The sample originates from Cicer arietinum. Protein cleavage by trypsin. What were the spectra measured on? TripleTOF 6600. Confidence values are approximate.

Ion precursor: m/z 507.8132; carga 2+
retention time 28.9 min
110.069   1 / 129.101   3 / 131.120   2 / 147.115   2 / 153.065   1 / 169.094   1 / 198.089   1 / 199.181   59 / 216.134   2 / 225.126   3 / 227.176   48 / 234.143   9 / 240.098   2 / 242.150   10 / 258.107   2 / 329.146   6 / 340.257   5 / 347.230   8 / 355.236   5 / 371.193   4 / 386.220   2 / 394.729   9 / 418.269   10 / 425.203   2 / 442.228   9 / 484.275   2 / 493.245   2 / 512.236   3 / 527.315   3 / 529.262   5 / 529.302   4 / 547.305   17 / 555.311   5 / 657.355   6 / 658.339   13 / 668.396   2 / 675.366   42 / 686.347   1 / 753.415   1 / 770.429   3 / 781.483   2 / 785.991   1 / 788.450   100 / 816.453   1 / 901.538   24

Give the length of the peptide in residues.
It has 9 residues.

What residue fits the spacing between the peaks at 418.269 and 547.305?
A gap of 129.036 fits glutamate (E), residue mass 129.043.

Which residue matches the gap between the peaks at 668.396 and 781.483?
The separation is 113.087, consistent with leucine or isoleucine (L/I) at residue mass 113.084.

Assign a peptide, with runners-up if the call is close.
LLIQEALSK [99%]

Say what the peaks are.
y7 (788.450), a2 (199.181), b2 (227.176), y6 (675.366), y8 (901.538), y5 (547.305), y6-NH3 (658.339), internal IQ (242.150), y4 (418.269), y2 (234.143), internal IQEA (442.228), y7++ (394.729), y3 (347.230), internal QEA (329.146), y6-H2O (657.355), b3 (340.257), internal LIQ (355.236), internal IQE (371.193), y5-H2O (529.302), y7-H2O (770.429), y1-H2O (129.101), y1 (147.115), y2-H2O (216.134), internal QE (258.107), y7-NH3++ (386.220), internal LIQE (484.275), internal QE-H2O (240.098), b6 (668.396), b7 (781.483)